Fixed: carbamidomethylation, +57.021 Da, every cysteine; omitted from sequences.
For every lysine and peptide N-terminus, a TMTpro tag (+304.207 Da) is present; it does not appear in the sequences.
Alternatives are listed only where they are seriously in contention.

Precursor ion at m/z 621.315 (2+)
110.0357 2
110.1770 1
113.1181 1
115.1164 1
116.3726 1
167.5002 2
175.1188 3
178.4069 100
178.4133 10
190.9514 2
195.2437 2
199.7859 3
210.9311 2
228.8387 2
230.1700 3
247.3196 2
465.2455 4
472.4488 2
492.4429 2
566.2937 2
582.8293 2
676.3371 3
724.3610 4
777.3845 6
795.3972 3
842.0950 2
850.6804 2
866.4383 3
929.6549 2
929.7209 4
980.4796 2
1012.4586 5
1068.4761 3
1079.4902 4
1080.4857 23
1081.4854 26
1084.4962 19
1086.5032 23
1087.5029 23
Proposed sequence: CTGTAANSR, 0.90
Chemical formula: C42[13C]7H85N15[15N]2O18S; Monoisotopic mass: 1240.6155 Da; Matched intensity: 10%; Taxon: Homo sapiens; Observed mass: 1240.615 Da; Order taken from the database: G3-T4
Peak identities:
777.3845: y8
465.2455: b1
724.3610: b4
676.3371: y7
175.1188: y1
795.3972: b5
866.4383: b6
566.2937: b2
980.4796: b7

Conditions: The material is from Homo sapiens. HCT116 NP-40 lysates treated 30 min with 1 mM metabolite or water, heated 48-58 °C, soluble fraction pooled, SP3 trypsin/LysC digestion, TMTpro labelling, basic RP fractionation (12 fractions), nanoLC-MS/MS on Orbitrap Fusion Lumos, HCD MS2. Conditions of this sample: strain: HCT116; material: cell lysate; extract: soluble fraction after 48-58 °C heat gradient; multiplexed treatments: water control, O-acetyl-ADP-ribose, ADP-ribose, nicotinamide, NAD, AMP (1 mM each). Enzyme used for proteolysis: trypsin. Instrument and fragmentation method: Orbitrap Fusion Lumos, HCD.